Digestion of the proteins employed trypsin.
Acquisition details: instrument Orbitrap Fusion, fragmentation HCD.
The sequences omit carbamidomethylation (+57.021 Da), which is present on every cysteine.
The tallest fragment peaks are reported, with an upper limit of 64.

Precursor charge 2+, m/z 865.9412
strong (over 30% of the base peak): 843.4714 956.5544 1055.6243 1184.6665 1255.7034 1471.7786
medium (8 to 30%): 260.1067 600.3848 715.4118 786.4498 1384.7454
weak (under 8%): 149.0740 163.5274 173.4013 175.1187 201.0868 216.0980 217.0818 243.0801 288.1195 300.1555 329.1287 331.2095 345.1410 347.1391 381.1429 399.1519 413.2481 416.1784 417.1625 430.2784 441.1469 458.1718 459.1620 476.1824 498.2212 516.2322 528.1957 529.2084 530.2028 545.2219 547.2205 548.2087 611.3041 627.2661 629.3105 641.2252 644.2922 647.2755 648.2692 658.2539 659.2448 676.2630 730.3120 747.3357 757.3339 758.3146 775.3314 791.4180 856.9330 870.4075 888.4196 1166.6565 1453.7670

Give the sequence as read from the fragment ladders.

The 2+ precursor at m/z 865.9412 corresponds to a neutral mass of 1729.868 Da.

Start at 19.018 (water plus a proton) and follow the y series from the C-terminus:
y1 175.1187: +156.1009 = R
y 331.2095: +156.0908 = a gap that may be R, or G + V (this step gives no order)
y 430.2784: +99.0689 = V
y 600.3848: +170.1064 = a gap that may be A + V, or G + L/I (this step gives no order)
y 715.4118: +115.0270 = D
y 786.4498: +71.0380 = A
y 843.4714: +57.0216 = G
y 956.5544: +113.0830 = L/I
y 1055.6243: +99.0699 = V
y 1184.6665: +129.0422 = E
y 1255.7034: +71.0369 = A
y 1384.7454: +129.0420 = E
y 1471.7786: +87.0332 = S
Step from the last y ion to MH+: 259.10 = a gap that may be C(+57.02) + V, or M + Q (this step gives no order)

b ladder from the N-terminus, baseline proton = 1.007:
b2 260.1067: +259.0994 = a gap that may be C(+57.02) + V, or M + Q (this step gives no order)
b3 347.1391: +87.0324 = S
b4 476.1824: +129.0433 = E
b5 547.2205: +71.0381 = A
b6 676.2630: +129.0425 = E
b7 775.3314: +99.0684 = V
b8 888.4196: +113.0882 = L/I

Sequence with mass gaps: <gap 259.0994>SEAEVLGAD<gap 170.1064>V<gap 156.0908>R. L is written for L/I.

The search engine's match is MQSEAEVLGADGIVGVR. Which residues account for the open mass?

The gap of 259.0994 is MQ, calculated 259.099.
The gap of 170.1064 is GI, calculated 170.106.
The gap of 156.0908 is GV, calculated 156.090.
Calculated mass 1729.867 Da; observed 1729.868 Da.

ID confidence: high, 99%
Peaks accounted for: 175.1187 y1 | 201.0868 internal EA | 216.0980 internal QS | 217.0818 internal SE | 243.0801 b2-NH3 | 260.1067 b2 | 288.1195 internal SEA | 300.1555 internal AEV | 329.1287 b3-H2O | 331.2095 y3 | 345.1410 internal QSE | 347.1391 b3 | 413.2481 y4-NH3 | 416.1784 internal QSEA | 417.1625 internal SEAE | 430.2784 y4 | 458.1718 b4-H2O | 476.1824 b4 | 529.2084 b5-H2O | 547.2205 b5 | 600.3848 y6 | 648.2692 a6 | 658.2539 b6-H2O | 676.2630 b6 | 715.4118 y7 | 747.3357 a7 | 775.3314 b7 | 786.4498 y8 | 791.4180 y16-H2O²⁺ | 843.4714 y9 | 856.9330 prec-H2O²⁺ | 870.4075 b8-H2O | 888.4196 b8 | 956.5544 y10 | 1055.6243 y11 | 1166.6565 y12-H2O | 1184.6665 y12 | 1255.7034 y13 | 1384.7454 y14 | 1453.7670 y15-H2O | 1471.7786 y15